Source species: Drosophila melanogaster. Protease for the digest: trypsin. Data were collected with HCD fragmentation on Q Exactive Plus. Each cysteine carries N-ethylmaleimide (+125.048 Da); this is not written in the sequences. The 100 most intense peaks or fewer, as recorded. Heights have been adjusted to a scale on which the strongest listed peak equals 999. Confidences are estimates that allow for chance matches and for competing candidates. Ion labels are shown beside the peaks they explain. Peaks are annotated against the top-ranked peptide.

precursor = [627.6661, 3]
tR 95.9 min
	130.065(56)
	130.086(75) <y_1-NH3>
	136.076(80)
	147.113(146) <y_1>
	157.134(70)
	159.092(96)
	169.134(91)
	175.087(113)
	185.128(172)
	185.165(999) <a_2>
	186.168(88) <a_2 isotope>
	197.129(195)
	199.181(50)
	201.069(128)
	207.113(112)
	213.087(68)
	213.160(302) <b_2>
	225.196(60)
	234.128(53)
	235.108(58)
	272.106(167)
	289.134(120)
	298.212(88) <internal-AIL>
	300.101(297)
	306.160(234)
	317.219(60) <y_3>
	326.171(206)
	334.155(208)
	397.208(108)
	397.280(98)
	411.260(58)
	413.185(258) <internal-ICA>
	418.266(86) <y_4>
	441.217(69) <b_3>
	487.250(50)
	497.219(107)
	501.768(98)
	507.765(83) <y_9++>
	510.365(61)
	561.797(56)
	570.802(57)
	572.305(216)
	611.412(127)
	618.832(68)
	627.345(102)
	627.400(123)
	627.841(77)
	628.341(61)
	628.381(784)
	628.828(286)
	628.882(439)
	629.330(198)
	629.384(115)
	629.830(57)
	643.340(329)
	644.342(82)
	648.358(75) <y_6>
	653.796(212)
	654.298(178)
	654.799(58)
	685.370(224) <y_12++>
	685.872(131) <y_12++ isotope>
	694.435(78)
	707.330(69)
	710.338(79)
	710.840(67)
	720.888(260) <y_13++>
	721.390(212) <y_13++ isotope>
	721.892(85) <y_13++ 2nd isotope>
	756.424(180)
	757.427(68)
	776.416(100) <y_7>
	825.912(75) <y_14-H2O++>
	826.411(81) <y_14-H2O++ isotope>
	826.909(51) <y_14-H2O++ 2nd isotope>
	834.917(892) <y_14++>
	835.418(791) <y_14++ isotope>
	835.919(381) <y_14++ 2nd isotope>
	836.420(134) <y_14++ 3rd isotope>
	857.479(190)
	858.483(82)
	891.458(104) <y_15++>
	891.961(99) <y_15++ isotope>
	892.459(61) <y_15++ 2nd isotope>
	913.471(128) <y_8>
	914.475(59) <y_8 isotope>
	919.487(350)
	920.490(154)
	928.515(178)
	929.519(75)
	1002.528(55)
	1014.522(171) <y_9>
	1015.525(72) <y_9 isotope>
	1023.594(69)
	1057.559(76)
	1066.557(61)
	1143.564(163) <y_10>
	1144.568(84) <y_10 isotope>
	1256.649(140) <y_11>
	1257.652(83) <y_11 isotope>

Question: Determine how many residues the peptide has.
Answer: The peptide has 16 residues.

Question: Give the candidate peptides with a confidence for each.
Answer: VICAILETHQTETGIK (99%)

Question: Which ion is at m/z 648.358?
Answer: That's y_6 at m/z 648.358, in other words the last 6 residues (TETGIK), charge 1+.

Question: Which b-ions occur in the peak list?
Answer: b2 and b3.

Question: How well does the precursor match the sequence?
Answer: Theoretical m/z = 627.6644, thus error = +2.7 ppm.

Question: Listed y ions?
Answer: y1, y3, y4, y6, y7, y8, y9, y10, y11, y12, y13, y14 and y15.